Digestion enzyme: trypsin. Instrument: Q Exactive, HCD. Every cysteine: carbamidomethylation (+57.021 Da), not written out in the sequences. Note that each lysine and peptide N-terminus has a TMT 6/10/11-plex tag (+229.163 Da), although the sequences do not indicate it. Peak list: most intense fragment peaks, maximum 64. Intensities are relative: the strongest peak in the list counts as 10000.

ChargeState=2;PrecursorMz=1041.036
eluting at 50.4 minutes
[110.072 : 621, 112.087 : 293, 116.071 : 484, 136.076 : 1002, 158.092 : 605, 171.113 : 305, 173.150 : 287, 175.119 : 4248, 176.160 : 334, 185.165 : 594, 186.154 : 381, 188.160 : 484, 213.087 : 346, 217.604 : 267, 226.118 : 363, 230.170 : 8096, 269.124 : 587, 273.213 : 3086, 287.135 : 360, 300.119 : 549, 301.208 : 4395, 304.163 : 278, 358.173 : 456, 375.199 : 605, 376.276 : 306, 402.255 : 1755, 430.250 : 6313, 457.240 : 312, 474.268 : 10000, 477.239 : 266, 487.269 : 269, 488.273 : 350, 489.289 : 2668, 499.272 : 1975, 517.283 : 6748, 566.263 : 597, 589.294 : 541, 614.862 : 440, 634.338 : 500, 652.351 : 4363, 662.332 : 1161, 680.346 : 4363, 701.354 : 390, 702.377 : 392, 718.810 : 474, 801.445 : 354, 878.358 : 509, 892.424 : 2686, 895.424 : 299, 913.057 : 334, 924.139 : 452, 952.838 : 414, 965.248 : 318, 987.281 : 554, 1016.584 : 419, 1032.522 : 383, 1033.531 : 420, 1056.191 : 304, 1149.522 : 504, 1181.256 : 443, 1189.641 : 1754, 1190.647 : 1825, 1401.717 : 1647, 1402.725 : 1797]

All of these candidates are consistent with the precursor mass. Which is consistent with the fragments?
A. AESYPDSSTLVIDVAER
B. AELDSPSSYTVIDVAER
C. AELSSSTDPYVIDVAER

A, peptide AESYPDSSTLVIDVAER.

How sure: firm
Fragment matches: immonium R-NH3 112.087; immonium Y 136.076; y1-NH3 158.092; int(VA) 171.113; y1 175.119; int(PD) 213.087; tag ion 230.170; a1 273.213; y2-NH3 287.135; int(PDS) 300.119; b1 301.208; y2 304.163; y3-NH3 358.173; y3 375.199; a2 402.255; b2 430.250; y4-NH3 457.240; y4 474.268; a3 489.289; b3-H2O 499.272; b3 517.283; y5 589.294; a4 652.351; b4-H2O 662.332; b4 680.346; y6 702.377; y7 801.445; b6 892.424; prec-NH3++ 1032.522; b9-H2O 1149.522; y11 1189.641; y11 iso1 1190.647; y13 1401.717; y13 iso1 1402.725